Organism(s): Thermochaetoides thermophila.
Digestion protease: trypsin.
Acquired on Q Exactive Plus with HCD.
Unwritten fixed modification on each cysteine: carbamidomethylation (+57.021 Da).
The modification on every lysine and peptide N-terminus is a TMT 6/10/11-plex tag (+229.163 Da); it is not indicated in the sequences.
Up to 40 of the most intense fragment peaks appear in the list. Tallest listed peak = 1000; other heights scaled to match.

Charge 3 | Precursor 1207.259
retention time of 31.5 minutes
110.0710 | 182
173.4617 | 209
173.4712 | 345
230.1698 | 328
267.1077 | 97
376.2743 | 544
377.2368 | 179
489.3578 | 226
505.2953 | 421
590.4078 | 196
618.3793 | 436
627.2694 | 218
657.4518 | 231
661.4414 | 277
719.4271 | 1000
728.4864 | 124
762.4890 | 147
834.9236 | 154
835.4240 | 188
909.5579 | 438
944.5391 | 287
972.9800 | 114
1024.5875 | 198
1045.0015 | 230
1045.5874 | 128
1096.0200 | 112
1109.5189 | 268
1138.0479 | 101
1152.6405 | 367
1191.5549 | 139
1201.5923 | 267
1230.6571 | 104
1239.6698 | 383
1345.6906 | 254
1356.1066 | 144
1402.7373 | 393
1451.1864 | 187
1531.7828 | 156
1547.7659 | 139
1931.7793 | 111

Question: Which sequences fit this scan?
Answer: FQITPGATGQDMAQFEHEYSGADFTATIK
Estimated probability: 99%
Competing matches: n/a

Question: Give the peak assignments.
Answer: 110.0710 -> imm. H, 230.1698 -> whole tag, 267.1077 -> internal EH, 376.2743 -> y1+, 377.2368 -> b1+, 489.3578 -> y2+, 505.2953 -> b2+, 590.4078 -> y3+, 618.3793 -> b3+, 661.4414 -> y4+, 719.4271 -> b4+, 762.4890 -> y5+, 834.9236 -> y13++, 835.4240 -> y13++ isotope, 909.5579 -> y6+, 944.5391 -> b7+, 972.9800 -> y15++, 1024.5875 -> y7+, 1045.0015 -> b17++, 1045.5874 -> b8+, 1109.5189 -> b18++, 1138.0479 -> y18++, 1152.6405 -> y9+, 1201.5923 -> precursor-NH3+++, 1230.6571 -> b10+, 1239.6698 -> y10+, 1345.6906 -> b11+, 1356.1066 -> b23++, 1402.7373 -> y11+, 1451.1864 -> y25++, 1531.7828 -> y12+, 1547.7659 -> b13+

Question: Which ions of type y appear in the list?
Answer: y1, y2, y3, y4, y5, y6, y7, y9, y10, y11, y12, y13, y15, y18 and y25.

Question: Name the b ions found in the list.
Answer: b1, b2, b3, b4, b7, b8, b10, b11, b13, b17, b18 and b23.